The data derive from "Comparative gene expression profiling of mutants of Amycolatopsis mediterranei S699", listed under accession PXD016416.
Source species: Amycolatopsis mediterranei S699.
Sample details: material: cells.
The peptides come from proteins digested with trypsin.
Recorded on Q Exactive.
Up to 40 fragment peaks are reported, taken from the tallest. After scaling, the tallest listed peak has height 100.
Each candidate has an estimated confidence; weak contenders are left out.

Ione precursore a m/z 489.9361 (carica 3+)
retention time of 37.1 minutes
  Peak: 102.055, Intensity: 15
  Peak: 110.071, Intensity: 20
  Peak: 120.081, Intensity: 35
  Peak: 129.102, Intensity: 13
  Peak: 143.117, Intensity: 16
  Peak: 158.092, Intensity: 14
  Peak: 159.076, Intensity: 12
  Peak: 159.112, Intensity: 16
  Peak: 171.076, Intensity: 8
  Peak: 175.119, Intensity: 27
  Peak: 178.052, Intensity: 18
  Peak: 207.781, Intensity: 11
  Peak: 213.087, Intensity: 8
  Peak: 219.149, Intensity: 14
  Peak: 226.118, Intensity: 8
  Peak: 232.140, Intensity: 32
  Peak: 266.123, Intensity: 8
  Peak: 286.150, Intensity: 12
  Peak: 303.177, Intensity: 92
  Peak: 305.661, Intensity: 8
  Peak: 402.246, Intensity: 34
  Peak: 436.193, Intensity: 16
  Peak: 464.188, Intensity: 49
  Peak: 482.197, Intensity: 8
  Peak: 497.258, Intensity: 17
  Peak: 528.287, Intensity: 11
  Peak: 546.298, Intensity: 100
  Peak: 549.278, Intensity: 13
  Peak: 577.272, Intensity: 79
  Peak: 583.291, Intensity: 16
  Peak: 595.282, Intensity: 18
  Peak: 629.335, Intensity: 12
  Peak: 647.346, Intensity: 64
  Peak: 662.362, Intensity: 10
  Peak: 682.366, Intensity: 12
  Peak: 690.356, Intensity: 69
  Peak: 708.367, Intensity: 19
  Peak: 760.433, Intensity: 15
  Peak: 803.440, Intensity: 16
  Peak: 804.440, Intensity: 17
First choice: ESAGHLLLTGSVAGR, 99%
Formula: C62H106N20O21
Precursor mass error: +1.6 ppm
Bond coverage: 9 of 14
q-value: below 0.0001
Source protein: Short-chain dehydrogenase/reductase (RAM_24880, A0A9R0UA41)
Protein positions: 130-144
Residues whose order the peaks leave open: E1-H5, G10-S11
Peak assignments:
  Peak: 102.055, Intensity: 15 <a1>
  Peak: 110.071, Intensity: 20 <Imm-H>
  Peak: 120.081, Intensity: 35 <unassigned>
  Peak: 129.102, Intensity: 13 <unassigned>
  Peak: 143.117, Intensity: 16 <unassigned>
  Peak: 158.092, Intensity: 14 <y1-NH3>
  Peak: 159.076, Intensity: 12 <internal SA>
  Peak: 159.112, Intensity: 16 <unassigned>
  Peak: 171.076, Intensity: 8 <unassigned>
  Peak: 175.119, Intensity: 27 <y1>
  Peak: 178.052, Intensity: 18 <unassigned>
  Peak: 207.781, Intensity: 11 <unassigned>
  Peak: 213.087, Intensity: 8 <unassigned>
  Peak: 219.149, Intensity: 14 <unassigned>
  Peak: 226.118, Intensity: 8 <unassigned>
  Peak: 232.140, Intensity: 32 <y2>
  Peak: 266.123, Intensity: 8 <internal AGH>
  Peak: 286.150, Intensity: 12 <y3-NH3>
  Peak: 303.177, Intensity: 92 <y3>
  Peak: 305.661, Intensity: 8 <unassigned>
  Peak: 402.246, Intensity: 34 <y4>
  Peak: 436.193, Intensity: 16 <unassigned>
  Peak: 464.188, Intensity: 49 <b5-H2O>
  Peak: 482.197, Intensity: 8 <b5>
  Peak: 497.258, Intensity: 17 <unassigned>
  Peak: 528.287, Intensity: 11 <y6-H2O>
  Peak: 546.298, Intensity: 100 <y6>
  Peak: 549.278, Intensity: 13 <unassigned>
  Peak: 577.272, Intensity: 79 <b6-H2O>
  Peak: 583.291, Intensity: 16 <unassigned>
  Peak: 595.282, Intensity: 18 <b6>
  Peak: 629.335, Intensity: 12 <y7-H2O>
  Peak: 647.346, Intensity: 64 <y7>
  Peak: 662.362, Intensity: 10 <unassigned>
  Peak: 682.366, Intensity: 12 <unassigned>
  Peak: 690.356, Intensity: 69 <b7-H2O>
  Peak: 708.367, Intensity: 19 <b7>
  Peak: 760.433, Intensity: 15 <y8>
  Peak: 803.440, Intensity: 16 <b8-H2O>
  Peak: 804.440, Intensity: 17 <unassigned>